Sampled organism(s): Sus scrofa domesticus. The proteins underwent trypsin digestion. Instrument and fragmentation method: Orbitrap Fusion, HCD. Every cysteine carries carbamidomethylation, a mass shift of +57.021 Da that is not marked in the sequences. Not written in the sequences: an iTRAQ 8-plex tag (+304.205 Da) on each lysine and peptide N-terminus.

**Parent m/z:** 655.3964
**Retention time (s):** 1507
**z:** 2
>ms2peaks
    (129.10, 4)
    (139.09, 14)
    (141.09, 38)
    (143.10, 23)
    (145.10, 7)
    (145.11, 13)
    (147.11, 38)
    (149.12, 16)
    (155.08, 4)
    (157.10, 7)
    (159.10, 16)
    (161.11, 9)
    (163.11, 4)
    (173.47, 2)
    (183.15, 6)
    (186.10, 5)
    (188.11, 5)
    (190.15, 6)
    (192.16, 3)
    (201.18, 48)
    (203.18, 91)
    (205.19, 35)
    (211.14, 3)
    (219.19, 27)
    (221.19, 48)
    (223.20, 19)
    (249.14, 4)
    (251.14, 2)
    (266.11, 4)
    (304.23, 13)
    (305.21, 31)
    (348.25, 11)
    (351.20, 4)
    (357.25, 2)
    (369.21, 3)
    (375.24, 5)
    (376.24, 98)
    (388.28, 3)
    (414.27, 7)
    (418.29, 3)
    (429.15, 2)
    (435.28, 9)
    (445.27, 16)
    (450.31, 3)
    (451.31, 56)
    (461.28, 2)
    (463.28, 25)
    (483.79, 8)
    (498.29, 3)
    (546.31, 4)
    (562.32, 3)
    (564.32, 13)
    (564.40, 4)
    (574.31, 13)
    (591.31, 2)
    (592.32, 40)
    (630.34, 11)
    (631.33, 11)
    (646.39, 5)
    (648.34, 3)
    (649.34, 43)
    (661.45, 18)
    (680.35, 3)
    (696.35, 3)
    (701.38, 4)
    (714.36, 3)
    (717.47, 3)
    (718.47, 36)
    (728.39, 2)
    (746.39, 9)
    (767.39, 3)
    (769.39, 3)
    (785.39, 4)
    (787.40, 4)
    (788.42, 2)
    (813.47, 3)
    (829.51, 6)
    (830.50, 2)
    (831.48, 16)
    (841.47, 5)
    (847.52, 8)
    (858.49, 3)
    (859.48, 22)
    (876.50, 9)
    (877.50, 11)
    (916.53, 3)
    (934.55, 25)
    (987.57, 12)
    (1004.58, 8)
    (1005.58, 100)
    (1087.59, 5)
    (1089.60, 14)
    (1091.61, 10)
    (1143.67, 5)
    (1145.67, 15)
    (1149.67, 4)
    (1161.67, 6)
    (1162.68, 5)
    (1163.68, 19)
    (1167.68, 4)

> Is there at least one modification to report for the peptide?
No, none.

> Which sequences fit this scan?
ASEGPLK (99%)

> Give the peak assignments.
mz,ion
348.25,a1
376.24,b1
435.28,a2
445.27,b2-H2O
451.31,y1
463.28,b2
564.32,a3
564.40,y2
574.31,b3-H2O
592.32,b3
631.33,b4-H2O
646.39,prec-H2O^2
649.34,b4
661.45,y3
718.47,y4
728.39,b5-H2O
746.39,b5
829.51,y5-H2O
830.50,y5-NH3
831.48,a6
841.47,b6-H2O
847.52,y5
859.48,b6
916.53,y6-H2O
934.55,y6

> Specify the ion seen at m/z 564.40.
m/z 564.40 corresponds to y2, i.e. the last 2 residues (LK), charge 1+.

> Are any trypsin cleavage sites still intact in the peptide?
No.

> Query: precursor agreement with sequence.
The theoretical m/z is 655.4004, which gives an error of -6.1 ppm.